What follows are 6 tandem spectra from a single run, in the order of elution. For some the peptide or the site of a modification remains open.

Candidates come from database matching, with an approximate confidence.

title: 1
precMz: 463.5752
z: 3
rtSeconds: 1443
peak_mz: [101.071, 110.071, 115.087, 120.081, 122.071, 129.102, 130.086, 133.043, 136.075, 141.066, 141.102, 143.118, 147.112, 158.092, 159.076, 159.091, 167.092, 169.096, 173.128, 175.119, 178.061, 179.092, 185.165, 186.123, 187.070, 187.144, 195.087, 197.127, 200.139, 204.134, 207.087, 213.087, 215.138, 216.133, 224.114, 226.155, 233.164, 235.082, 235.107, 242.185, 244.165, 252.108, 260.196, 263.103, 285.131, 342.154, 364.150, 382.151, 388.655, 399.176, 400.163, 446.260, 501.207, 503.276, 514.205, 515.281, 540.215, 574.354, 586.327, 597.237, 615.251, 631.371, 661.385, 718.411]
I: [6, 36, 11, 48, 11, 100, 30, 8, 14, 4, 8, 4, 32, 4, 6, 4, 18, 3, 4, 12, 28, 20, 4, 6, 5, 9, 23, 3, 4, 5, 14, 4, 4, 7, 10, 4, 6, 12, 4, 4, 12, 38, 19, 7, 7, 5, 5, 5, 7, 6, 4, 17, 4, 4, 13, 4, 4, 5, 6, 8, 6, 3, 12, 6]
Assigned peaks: 147.11 y1 | 260.20 y2 | 446.26 y4 | 574.35 y5 | 661.39 y6 | 252.11 b2 | 399.18 b3 | 514.21 b4 | 615.25 b5 | 129.10 y1-H2O | 130.09 y1-NH3 | 242.19 y2-H2O | 597.24 b5-H2O | 224.11 a2 | 364.15 int FDT | 110.07 imm. H | 120.08 imm. F
Proposed sequence: GH(+57.02)FDTLSKGELK - weak, 60%; alternatively (+57.02)-GHFDTLSKGELK - very weak, 15%
The peaks do not settle the modification site.

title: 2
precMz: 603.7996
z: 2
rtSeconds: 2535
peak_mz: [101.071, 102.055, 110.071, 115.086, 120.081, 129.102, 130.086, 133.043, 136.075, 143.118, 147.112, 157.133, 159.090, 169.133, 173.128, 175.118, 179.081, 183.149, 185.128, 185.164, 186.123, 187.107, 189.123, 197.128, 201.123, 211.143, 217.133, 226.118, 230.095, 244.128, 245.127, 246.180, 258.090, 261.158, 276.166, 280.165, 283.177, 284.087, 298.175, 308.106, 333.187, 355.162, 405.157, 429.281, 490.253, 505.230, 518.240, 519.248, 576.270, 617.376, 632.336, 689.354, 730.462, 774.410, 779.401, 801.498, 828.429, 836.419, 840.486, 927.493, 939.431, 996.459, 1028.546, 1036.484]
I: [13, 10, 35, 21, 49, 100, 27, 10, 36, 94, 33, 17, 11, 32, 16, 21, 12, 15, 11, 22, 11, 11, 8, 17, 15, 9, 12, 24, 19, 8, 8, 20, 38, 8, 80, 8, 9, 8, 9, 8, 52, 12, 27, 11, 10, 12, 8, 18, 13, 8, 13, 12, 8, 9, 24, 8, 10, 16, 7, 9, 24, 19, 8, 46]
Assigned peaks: 175.12 y1 | 276.17 y2 | 505.23 y4 | 576.27 y5 | 689.35 y6 | 836.42 y7 | 996.46 y8 | 211.14 b2 | 518.24 b4 | 183.15 a2 | 120.08 imm. F | 133.04 imm. C(cam)
Proposed sequence: IPC(+57.02)FLAGD(+57.02)TR - weak, 55%; alternatively (+57.02)-IPC(+57.02)FLAGDTR - very weak, 15%
The peaks do not settle the modification site.

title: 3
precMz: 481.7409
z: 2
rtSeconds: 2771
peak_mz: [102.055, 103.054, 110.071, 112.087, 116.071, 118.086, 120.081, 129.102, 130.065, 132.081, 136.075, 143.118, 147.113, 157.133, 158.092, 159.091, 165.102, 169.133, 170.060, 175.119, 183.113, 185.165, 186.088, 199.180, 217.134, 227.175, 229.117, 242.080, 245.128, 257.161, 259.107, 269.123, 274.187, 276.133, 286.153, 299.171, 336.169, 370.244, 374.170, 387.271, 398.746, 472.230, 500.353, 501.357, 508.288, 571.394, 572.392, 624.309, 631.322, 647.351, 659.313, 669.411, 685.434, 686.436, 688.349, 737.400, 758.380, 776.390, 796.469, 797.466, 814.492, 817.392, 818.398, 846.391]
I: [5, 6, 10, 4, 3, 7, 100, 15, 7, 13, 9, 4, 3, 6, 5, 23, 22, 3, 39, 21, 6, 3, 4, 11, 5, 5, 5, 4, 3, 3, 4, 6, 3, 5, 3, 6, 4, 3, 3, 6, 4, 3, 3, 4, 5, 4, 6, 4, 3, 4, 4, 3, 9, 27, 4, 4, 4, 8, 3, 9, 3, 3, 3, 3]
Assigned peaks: 118.09 y1 | 647.35 y5 | 776.39 y6 | 472.23 b3 | 229.12 y2-H2O | 758.38 y6-H2O | 374.17 int PFE | 102.06 imm. E | 112.09 imm. R-NH3 | 120.08 imm. F | 159.09 imm. W
Proposed sequence: WERPFEV - moderate, 70%

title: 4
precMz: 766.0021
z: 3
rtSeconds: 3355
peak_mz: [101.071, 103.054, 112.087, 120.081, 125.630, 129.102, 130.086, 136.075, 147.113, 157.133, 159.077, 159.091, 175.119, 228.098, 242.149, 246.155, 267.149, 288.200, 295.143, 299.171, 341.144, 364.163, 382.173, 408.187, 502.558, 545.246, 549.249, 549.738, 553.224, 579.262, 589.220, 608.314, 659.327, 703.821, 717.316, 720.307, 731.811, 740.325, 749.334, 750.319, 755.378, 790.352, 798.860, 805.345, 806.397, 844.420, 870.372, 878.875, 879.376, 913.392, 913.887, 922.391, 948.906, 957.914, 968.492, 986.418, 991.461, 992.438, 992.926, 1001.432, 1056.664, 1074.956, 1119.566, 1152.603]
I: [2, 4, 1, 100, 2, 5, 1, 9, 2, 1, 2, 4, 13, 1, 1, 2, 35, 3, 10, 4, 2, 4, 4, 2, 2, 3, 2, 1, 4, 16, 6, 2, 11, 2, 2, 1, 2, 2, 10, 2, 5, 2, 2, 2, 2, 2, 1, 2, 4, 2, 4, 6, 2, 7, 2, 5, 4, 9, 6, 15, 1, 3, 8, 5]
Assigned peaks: 175.12 y1 | 659.33 y5 | 806.40 y6 | 991.46 y8 | 1119.57 y9 | 749.33 y13++ | 798.86 y14++ | 878.88 y15++ | 922.39 y16++ | 957.91 y17++ | 1001.43 y18++ | 1074.96 y19++ | 295.14 b2 | 382.17 b3 | 545.25 y4-NH3 | 740.33 y13-H2O++ | 790.35 y14-NH3++ | 870.37 y15-NH3++ | 913.39 y16-H2O++ | 913.89 y16-NH3++ | 948.91 y17-H2O++ | 992.44 y18-H2O++ | 992.93 y18-NH3++ | 364.16 b3-H2O | 267.15 a2 | 159.08 int SA | 101.07 imm. Q | 112.09 imm. R-NH3 | 120.08 imm. F
Proposed sequence: FFSASC(+57.02)VPGADKGQFPNLC(+57.02)R and a calcium ion in place of two protons (+37.947 Da), position not fixed by the fragments - strong, 90%

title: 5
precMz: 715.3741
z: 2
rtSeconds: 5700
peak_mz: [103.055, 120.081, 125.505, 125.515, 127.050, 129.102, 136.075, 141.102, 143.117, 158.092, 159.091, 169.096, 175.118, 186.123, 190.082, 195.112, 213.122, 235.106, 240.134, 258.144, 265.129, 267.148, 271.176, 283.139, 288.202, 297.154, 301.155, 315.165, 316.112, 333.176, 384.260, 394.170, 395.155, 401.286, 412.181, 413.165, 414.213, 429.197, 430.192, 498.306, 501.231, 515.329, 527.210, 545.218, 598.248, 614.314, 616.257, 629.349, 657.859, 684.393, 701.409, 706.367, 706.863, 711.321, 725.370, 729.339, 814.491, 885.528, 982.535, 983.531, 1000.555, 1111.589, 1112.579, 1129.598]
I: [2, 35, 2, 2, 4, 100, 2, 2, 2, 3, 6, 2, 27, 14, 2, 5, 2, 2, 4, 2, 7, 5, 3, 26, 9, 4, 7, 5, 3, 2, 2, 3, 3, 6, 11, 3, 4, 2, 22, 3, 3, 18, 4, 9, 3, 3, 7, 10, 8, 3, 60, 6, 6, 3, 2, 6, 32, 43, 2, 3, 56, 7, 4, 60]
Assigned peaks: none made
Proposed sequence: not identified

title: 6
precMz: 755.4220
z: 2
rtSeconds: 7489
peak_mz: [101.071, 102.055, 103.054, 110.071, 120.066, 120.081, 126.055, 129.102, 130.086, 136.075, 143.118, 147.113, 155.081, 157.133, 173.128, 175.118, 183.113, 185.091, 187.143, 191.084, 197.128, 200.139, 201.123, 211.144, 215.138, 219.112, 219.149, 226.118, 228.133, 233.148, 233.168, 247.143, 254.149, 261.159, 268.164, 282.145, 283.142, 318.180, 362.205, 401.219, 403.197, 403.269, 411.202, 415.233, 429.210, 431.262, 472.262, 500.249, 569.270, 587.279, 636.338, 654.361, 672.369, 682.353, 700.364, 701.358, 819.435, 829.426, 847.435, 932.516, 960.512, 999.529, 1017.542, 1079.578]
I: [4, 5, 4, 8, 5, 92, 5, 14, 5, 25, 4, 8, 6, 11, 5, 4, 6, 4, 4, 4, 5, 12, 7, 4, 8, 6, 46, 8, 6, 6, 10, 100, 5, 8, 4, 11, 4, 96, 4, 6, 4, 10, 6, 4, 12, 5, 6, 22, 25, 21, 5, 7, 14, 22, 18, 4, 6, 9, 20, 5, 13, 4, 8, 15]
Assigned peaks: 120.07 y1 | 233.15 y2 | 1079.58 y10 | 247.14 b2 | 318.18 b3 | 431.26 b4 | 1017.54 b10 | 102.06 y1-H2O | 215.14 y2-H2O | 362.21 y3-H2O | 999.53 b10-H2O | 219.15 a2 | 403.27 a4 | 173.13 int SI-CO | 183.11 int SI-H2O | 185.09 int PS | 201.12 int SI | 211.14 int IP | 219.11 int FA | 261.16 int IF | 282.15 int PPS | 403.20 int PSFA | 429.21 int PPSF | 500.25 int PPSFA | 587.28 int PPSFAS | 120.08 imm. F
Proposed sequence: VFAIPPSFASIFLT - moderate, 70%

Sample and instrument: Species listed for the study: Mycobacterium tuberculosis and Homo sapiens. Proteins digested by filter-aided sample preparation (FASP) with trypsin; shotgun LC-MS/MS on an Ultimate 3000 nano-LC coupled to a Q Exactive mass spectrometer, data-dependent acquisition. Sample conditions: extract: FASP tryptic digest. The peptides come from proteins digested with trypsin. The mass spectrometer used was Q Exactive, with HCD as the fragmentation method.